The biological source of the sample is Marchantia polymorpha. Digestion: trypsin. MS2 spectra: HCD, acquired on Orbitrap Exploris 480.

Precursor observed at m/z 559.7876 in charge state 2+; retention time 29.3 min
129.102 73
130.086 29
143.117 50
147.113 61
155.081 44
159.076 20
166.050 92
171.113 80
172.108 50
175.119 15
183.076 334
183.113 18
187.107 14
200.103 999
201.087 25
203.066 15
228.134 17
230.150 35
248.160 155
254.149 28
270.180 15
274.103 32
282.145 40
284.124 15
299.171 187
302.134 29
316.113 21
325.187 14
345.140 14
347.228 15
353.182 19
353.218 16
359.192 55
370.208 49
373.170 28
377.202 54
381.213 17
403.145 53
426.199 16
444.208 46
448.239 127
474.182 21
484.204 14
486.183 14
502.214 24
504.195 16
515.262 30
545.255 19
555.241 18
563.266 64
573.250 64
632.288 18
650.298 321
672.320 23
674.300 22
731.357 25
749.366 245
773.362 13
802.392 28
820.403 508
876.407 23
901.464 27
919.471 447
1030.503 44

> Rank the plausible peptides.
AQVAVSDAETK (99%)

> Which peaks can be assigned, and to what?
y(1) 147.113
y(2) 248.160
y(3) 377.202
y(4) 448.239
y(5) 563.266
y(6) 650.298
y(7) 749.366
y(8) 820.403
y(9) 919.471
b(2) 200.103
b(3) 299.171
b(4) 370.208
y(1)-18 129.102
y(1)-17 130.086
y(2)-18 230.150
y(3)-18 359.192
y(5)-18 545.255
y(6)-18 632.288
y(7)-18 731.357
y(8)-18 802.392
y(9)-18 901.464
y(10)-17 1030.503
y(10)-18^2 515.262
b(2)-17 183.076
b(3)-17 282.145
b(4)-17 353.182
a(2) 172.108
internal VA-28 143.117
internal VA 171.113
internal VS 187.107
internal AE 201.087
internal SD 203.066
internal QV 228.134
internal VAV 270.180
internal SDA 274.103
internal VSD-18 284.124
internal VSD 302.134
internal DAE 316.113
internal AVSD 373.170
internal SDAE 403.145

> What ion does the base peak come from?
The signal at m/z 200.103 corresponds to b(2), namely the first 2 residues (AQ), charge 1+.